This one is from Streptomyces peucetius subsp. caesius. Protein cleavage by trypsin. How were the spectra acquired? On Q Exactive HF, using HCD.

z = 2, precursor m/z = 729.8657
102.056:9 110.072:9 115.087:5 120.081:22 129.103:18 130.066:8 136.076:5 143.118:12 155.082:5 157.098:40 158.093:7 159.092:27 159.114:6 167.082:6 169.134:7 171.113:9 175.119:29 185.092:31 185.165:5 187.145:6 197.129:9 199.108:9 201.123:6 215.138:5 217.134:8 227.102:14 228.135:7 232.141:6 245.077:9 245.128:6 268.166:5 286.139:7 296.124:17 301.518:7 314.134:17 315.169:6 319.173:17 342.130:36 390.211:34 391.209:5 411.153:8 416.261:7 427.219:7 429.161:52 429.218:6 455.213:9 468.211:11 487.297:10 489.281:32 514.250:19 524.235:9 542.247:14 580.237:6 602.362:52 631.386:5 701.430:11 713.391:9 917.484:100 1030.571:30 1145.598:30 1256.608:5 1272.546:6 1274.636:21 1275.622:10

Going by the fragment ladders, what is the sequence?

The precursor's neutral mass is 1457.717 Da, given m/z 729.8657 and charge 2+.

The y ions, taken from the C-terminus, build up from water plus a proton (19.018):
y1 175.119: +156.101 = R
y2 232.141: +57.022 = G
y3 319.173: +87.032 = S
y4 390.211: +71.038 = A
y5 489.281: +99.070 = V
y6 602.362: +113.081 = L/I
y8 917.484: +315.122 = a gap that may be E + W (this step gives no order)
y9 1030.571: +113.087 = L/I
y10 1145.598: +115.027 = D
y11 1274.636: +129.038 = E
MH+ minus the last y ion: 184.09 = a gap that may be P + S (this step gives no order)

From a start of one proton (1.007), the b ions read from the N-terminal end:
b2 185.092: +184.085 = a gap that may be P + S (this step gives no order)
b3 314.134: +129.042 = E
b4 429.161: +115.027 = D
b5 542.247: +113.086 = L/I

Result: <184.085>EDL<315.122>LVASGR, incomplete where a mass is shown. Leu and Ile weigh the same, so both are written L.

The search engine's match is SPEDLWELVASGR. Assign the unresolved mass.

Gap 184.085 -> SP (184.085)
Gap 315.122 -> WE (315.122)
Calculated mass 1457.715 Da; observed 1457.717 Da.

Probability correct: 99%
Peaks accounted for:
102.056	imm E
143.118	internal VA-CO
157.098	a2
158.093	y1-NH3
159.092	imm W
167.082	b2-H2O
171.113	internal VA
175.119	y1
185.092	b2
199.108	internal PE-CO
227.102	internal PE
232.141	y2
245.077	internal ED
286.139	a3
296.124	b3-H2O
314.134	b3
315.169	internal VASG
319.173	y3
342.130	internal PED
390.211	y4
411.153	b4-H2O
429.161	b4
455.213	internal PEDL
489.281	y5
514.250	a5
524.235	b5-H2O
542.247	b5
602.362	y6
713.391	y7-H2O
917.484	y8
1030.571	y9
1145.598	y10
1274.636	y11